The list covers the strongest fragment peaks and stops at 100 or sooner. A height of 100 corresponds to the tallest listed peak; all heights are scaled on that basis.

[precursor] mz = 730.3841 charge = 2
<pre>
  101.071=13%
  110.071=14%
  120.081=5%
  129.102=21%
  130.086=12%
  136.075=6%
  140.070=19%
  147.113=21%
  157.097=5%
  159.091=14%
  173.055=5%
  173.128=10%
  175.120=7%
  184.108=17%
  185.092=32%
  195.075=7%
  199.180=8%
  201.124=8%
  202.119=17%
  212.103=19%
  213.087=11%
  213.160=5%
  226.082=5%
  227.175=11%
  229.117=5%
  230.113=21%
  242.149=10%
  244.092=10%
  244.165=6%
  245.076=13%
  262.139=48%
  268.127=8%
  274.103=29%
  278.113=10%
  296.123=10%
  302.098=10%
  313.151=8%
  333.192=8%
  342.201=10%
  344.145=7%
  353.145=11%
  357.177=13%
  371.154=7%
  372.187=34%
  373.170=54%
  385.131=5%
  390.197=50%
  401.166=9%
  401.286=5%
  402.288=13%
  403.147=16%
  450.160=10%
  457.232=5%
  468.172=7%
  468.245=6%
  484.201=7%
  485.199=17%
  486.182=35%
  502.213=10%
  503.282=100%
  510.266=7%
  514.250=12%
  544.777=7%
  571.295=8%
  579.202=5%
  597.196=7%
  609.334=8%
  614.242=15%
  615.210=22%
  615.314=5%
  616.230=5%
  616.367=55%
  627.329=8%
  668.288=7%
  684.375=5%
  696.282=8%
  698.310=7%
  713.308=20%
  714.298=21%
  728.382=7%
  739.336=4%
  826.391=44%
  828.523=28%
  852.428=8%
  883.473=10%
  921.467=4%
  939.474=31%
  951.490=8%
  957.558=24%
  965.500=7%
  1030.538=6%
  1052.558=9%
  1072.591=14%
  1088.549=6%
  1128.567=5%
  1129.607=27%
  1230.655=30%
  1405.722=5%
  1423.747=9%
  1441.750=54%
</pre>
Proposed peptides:
1. QTTGDEVLIIQDK [almost certain]
Modifications: none | Molecular formula: C62H106N16O24 | Precursor mass error: -2.0 ppm | Matched intensity: 66% | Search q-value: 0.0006 | Precursor neutral mass: 1458.754 Da | Order not fixed by the main ion series: Q1-T2, V7-L8
Peak identities: 147.113 = y1, 262.139 = y2, 390.197 = y3, 503.282 = y4, 616.367 = y5, 828.523 = y7, 957.558 = y8, 1072.591 = y9, 1129.607 = y10, 1230.655 = y11, 230.113 = b2, 129.102 = y1-H2O, 130.086 = y1-NH3, 372.187 = y3-H2O, 373.170 = y3-NH3, 212.103 = b2-H2O, 213.087 = b2-NH3, 313.151 = b3-H2O, 371.154 = b4-NH3, 485.199 = b5-H2O, 486.182 = b5-NH3, 614.242 = b6-H2O, 713.308 = b7-H2O, 714.298 = b7-NH3, 826.391 = b8-H2O, 939.474 = b9-H2O, 1052.558 = b10-H2O, 101.071 = a1, 202.119 = a2, 173.055 = internal GD, 199.180 = internal LI-CO, 201.124 = internal EV-CO, 213.160 = internal VL, 227.175 = internal LI, 229.117 = internal EV, 242.149 = internal IQ, 244.092 = internal QD, 245.076 = internal DE, 274.103 = internal TGD, 302.098 = internal GDE, 342.201 = internal EVL, 344.145 = internal DEV, 357.177 = internal IQD, 401.166 = internal GDEV, 403.147 = internal TGDE, 457.232 = internal DEVL

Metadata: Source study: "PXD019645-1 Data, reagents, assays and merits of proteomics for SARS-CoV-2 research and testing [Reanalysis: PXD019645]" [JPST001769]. Protein cleavage by trypsin. Spectra were acquired on Orbitrap Fusion Lumos.